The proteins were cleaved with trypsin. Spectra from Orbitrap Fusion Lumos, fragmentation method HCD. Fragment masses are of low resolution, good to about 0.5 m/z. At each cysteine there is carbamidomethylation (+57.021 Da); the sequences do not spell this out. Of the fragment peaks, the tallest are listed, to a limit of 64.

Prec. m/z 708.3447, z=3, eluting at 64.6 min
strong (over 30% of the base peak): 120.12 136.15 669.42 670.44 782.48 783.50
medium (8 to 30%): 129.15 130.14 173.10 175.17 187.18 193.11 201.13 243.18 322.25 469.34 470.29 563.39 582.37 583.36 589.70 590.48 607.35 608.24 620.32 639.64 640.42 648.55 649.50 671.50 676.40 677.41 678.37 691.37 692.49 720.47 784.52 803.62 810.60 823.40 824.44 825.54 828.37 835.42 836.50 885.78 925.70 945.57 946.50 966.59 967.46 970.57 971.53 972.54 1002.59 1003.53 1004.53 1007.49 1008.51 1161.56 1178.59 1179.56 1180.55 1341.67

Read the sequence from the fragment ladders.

The neutral mass calculated from the precursor m/z 708.3447 and charge 3+ is 2122.012 Da.

Here is the y series, read from the C-terminus and starting from water plus a proton (19.018):
y1 175.17: +156.15 = R
y2 322.25: +147.08 = F
y3 469.34: +147.09 = F
y4 582.37: +113.03 = L/I
y5 669.42: +87.05 = S
y6 782.48: +113.06 = L/I
y7 945.57: +163.09 = Y
y8 1002.59: +57.02 = G
Final y -> MH+: 1120.43 = a stretch of undetermined residues

The b ladder begins at 1.007 (a proton) and is read from the N-terminus:
b? 607.35: +606.34 = a stretch of undetermined residues
b? 720.47: +113.12 = L/I
b? 835.42: +114.95 = D
b? 1007.49: +172.07 = maybe A + T, or D + G; order not shown
b? 1178.59: +171.10 = maybe G + N; order not shown
b? 1341.67: +163.08 = Y

The complement of y 1002.59 lies 113.95 from b 1007.49: N

So far the sequence reads [606.34]LD[172.07]NGYLSLFFR, with masses in place of the unread parts. L stands for leucine or isoleucine, which have the same mass.

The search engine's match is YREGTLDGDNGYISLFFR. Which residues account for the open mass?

YREGT weighs 606.276, for the gap of 606.34.
GD weighs 172.048, for the gap of 172.07.
The whole peptide comes to 2122.012 Da, against 2122.012 measured.

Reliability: near certain, 99%
Identified fragments: 669.42 y5 | 782.48 y6 | 136.15 immonium Y | 783.50 y6 iso1 | 670.44 y5 iso1 | 120.12 immonium F | 1178.59 b11 | 835.42 b7 | 469.34 y3 | 945.57 y7 | 582.37 y4 | 1007.49 b9 | 175.17 y1 | 1002.59 y8 | 1179.56 b11 iso1 | 589.70 b11^2 | 720.47 b6 | 971.53 y17-H2O^2 | 946.50 y7 iso1 | 836.50 b7 iso1 | 607.35 b5 | 1341.67 b12 | 322.25 y2 | 1008.51 b9 iso1 | 470.29 y3 iso1 | 583.36 y4 iso1